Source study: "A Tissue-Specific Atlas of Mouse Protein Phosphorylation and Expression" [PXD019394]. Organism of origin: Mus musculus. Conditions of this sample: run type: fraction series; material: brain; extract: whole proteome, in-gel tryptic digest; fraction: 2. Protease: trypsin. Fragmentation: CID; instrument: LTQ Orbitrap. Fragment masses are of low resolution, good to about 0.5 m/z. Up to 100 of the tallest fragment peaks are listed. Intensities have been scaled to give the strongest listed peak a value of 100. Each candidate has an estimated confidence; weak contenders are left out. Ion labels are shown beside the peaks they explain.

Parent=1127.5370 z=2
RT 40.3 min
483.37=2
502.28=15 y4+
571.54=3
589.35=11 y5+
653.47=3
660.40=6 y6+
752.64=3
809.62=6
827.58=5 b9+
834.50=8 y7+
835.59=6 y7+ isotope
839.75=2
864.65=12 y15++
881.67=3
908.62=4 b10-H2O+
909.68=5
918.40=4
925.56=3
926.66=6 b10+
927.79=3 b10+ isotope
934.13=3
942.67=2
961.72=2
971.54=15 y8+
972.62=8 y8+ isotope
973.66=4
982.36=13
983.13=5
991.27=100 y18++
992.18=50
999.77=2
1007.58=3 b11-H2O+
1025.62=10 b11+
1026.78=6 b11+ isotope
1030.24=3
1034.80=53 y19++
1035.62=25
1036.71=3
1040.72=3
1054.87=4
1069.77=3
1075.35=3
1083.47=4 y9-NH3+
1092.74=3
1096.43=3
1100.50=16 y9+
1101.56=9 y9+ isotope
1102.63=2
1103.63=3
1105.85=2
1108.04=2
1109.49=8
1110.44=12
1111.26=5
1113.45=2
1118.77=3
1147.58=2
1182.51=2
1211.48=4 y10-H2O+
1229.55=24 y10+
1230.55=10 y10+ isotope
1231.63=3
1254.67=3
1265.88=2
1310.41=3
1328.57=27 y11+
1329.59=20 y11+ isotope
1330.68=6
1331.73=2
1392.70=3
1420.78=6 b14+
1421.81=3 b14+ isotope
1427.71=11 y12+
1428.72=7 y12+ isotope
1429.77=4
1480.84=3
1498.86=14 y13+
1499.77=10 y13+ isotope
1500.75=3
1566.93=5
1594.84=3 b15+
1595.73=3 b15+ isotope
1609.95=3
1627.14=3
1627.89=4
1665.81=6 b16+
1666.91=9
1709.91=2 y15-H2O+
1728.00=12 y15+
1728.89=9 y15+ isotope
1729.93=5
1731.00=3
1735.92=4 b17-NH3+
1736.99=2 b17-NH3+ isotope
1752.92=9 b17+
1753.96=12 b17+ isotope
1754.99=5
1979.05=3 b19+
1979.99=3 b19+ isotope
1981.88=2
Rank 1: SVSPGVTQAVVEEHC[+71.0371]ASPEEK (0.90)
Modified residues: propionamide on C15 | Formula: C94H152N26O36S | Intensity explained: 64% | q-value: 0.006 | Protein match: Microtubule-associated protein 1B (Map1b, P14873) | Residues: 1291-1311 | Taxon: Mus musculus | Precursor neutral mass: 2253.059 Da